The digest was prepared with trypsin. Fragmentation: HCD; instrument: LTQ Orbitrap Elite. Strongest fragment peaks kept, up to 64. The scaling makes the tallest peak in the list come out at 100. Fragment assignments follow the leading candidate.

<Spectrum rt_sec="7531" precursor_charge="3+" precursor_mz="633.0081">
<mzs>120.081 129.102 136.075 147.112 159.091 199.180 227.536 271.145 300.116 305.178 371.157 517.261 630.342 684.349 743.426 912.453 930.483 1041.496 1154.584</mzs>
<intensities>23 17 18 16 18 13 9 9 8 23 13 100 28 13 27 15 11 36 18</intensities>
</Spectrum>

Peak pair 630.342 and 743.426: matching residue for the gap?
They sit 113.084 apart, and that matches leucine or isoleucine (L/I) (residue mass 113.084).

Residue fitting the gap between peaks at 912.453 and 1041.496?
With a residue mass of 129.043, glutamate (E) matches the gap of 129.043.

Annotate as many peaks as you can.
147.112 = y(1) | 305.178 = y(3) | 517.261 = y(5) | 630.342 = y(6) | 743.426 = y(7) | 271.145 = b(3) | 684.349 = b(6) | 912.453 = b(8) | 1041.496 = b(9) | 1154.584 = b(10) | 129.102 = y(1)-H2O | 300.116 = PDS internal | 371.157 = PDSA internal | 136.075 = Y immonium

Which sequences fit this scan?
NGVIHYIDELLIPDSAK, firm

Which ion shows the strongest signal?
m/z 517.261 is due to y(5), that is, the last 5 residues (PDSAK), charge 1+.

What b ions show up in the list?
b3, b6, b8, b9 and b10.